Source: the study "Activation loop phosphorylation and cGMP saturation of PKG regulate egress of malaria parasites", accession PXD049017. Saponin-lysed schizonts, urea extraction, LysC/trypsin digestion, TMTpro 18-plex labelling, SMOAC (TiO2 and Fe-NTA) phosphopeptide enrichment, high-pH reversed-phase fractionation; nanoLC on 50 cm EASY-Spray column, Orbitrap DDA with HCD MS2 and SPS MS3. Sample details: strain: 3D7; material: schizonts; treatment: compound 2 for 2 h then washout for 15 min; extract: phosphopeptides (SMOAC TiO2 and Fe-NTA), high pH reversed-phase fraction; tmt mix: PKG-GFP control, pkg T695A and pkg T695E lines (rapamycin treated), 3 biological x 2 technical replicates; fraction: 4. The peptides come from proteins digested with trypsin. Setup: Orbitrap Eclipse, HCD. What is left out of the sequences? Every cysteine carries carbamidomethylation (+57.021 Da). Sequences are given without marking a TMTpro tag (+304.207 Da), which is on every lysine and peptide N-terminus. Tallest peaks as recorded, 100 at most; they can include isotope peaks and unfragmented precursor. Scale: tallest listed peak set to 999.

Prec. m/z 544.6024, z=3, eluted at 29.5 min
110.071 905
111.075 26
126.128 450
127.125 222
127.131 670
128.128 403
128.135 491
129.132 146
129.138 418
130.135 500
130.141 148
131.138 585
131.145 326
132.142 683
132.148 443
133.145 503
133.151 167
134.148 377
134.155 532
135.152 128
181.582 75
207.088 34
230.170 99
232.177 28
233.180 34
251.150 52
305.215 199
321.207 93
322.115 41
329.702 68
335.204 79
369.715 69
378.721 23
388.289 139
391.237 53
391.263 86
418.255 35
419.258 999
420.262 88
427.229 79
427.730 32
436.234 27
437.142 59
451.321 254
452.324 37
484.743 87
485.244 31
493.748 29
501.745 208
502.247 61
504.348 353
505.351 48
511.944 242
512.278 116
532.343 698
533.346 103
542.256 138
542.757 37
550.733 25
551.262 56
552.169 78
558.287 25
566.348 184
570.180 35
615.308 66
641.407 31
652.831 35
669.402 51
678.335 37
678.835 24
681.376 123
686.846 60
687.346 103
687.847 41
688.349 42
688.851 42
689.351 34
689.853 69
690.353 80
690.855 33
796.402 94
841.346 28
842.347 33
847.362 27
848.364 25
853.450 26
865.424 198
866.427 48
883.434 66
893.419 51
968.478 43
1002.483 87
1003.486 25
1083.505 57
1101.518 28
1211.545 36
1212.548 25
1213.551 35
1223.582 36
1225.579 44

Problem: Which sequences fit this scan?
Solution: NIHS(+79.97)DDDK
Estimated confidence: near certain, 99%

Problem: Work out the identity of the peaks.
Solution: 451.321 is y1+, 566.348 is y2+, 681.376 is y3+, 796.402 is y4+, 550.733 is y6++, 1213.551 is y7+, 419.258 is b1+, 532.343 is b2+, 669.402 is b3+, 335.204 is b3++, 865.424 is y5-H3PO4+, 1002.483 is y6-H3PO4+, 501.745 is y6-H3PO4++, 558.287 is y7-H3PO4++, 369.715 is b4-H3PO4++, 853.450 is b5-H3PO4+, 427.229 is b5-H3PO4++, 968.478 is b6-H3PO4+, 484.743 is b6-H3PO4++, 1083.505 is b7-H3PO4+, 542.256 is b7-H3PO4++, 391.263 is a1+, 504.348 is a2+, 641.407 is a3+, 511.944 is precursor-H3PO4+++, 251.150 is int(IH), 110.071 is imm(H), 305.215 is tag ion, 126.128 is reporter ion, 127.125 is reporter ion, 127.131 is reporter ion, 128.128 is reporter ion, 128.135 is reporter ion, 129.132 is reporter ion, 129.138 is reporter ion, 130.135 is reporter ion, 130.141 is reporter ion, 131.138 is reporter ion, 131.145 is reporter ion, 132.142 is reporter ion, 132.148 is reporter ion, 133.145 is reporter ion, 133.151 is reporter ion, 134.148 is reporter ion, 134.155 is reporter ion, 135.152 is reporter ion, 111.075 is imm(H) M+1, 420.262 is b1+ M+1, 427.730 is b5-H3PO4++ M+1, 452.324 is y1+ M+1, 485.244 is b6-H3PO4++ M+1, 502.247 is y6-H3PO4++ M+1, 505.351 is a2+ M+1, 512.278 is precursor-H3PO4+++ M+1, 533.346 is b2+ M+1, 542.757 is b7-H3PO4++ M+1, 866.427 is y5-H3PO4+ M+1, 1003.486 is y6-H3PO4+ M+1

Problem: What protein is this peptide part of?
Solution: DNA polymerase (PF3D7_0411900, Q9U0H1), residues 1160 to 1167.